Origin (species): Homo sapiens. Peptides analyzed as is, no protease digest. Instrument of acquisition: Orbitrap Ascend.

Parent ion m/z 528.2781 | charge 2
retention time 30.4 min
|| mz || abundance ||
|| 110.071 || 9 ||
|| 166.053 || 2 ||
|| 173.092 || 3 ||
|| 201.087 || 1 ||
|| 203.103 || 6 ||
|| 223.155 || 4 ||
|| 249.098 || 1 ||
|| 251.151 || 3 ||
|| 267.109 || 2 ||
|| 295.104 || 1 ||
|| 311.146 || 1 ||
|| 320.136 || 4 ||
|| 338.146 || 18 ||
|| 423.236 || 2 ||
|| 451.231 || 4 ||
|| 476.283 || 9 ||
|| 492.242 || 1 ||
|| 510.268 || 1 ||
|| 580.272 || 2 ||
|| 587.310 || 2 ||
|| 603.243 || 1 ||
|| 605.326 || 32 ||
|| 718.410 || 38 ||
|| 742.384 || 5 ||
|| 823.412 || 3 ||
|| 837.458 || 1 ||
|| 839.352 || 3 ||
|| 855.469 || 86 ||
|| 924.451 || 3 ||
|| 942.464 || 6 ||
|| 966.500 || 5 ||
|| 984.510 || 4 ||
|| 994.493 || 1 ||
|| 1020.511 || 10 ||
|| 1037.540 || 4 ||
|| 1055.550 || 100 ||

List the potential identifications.
AEHIESRTL
Assignment confidence: near certain

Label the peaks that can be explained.
y4 at 476.283, y5 at 605.326, y6 at 718.410, y7 at 855.469, y8 at 984.510, b2 at 201.087, b3 at 338.146, b4 at 451.231, b5 at 580.272, b7 at 823.412, b8 at 924.451, y5-18 at 587.310, y7-18 at 837.458, y8-18 at 966.500, b3-18 at 320.136, a2 at 173.092, a4 at 423.236, precursor at 1055.550, HI-28 internal at 223.155, EH-18 internal at 249.098, HI internal at 251.151, EH internal at 267.109, Imm-H at 110.071

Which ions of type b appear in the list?
b2, b3, b4, b5, b7 and b8.